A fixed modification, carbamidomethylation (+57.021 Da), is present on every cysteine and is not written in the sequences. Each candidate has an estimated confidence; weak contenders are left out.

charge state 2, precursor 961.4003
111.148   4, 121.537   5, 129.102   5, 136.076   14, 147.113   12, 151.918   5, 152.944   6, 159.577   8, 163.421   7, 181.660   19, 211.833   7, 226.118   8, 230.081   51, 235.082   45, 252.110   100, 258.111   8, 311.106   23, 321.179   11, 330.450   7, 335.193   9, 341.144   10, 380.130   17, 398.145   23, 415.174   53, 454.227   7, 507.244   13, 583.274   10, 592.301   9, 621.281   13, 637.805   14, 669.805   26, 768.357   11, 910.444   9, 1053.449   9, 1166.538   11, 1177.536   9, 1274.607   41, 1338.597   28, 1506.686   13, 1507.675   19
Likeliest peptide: YM(+15.99)SADPPSM(+15.99)AAFNADSSK (very high, 99%)
PTMs: oxidation on M2 and oxidation on M9; Chemical formula: C80H120N20O31S2; Precursor error: -0.5 ppm; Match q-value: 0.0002; From protein: Uncharacterized protein Rv2576c (Rv2576c, P9WL83); Residues: 68-85; Measured neutral mass: 1920.786 Da; Order taken from the database: Y1-M2, A4-D5, P6-M9, A14-D15
Matched peaks: 147.11 [y1], 321.18 [y3], 507.24 [y5], 621.28 [y6], 768.36 [y7], 910.44 [y9], 1338.60 [y13], 669.81 [y13^2], 311.11 [b2], 398.15 [b3], 129.10 [y1-18], 1274.61 [y13-64], 637.81 [y13-64^2], 380.13 [b3-18], 136.08 [Y immonium]
Probably co-isolated: NHYPQDLECTAQESTK [z=2] - 252.11 [b2], 335.19 [y3], 415.17 [b3], 1053.45 [y9], 1166.54 [y10], 1506.69 [y13]

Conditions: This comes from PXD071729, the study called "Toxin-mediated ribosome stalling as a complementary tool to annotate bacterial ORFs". The analysed material came from Mycobacterium tuberculosis H37Rv. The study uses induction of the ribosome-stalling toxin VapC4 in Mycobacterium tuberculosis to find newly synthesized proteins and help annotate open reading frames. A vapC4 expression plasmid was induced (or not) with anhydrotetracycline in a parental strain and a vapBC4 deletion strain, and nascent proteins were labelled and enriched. Cleaved with trypsin. The instrument was Orbitrap Eclipse.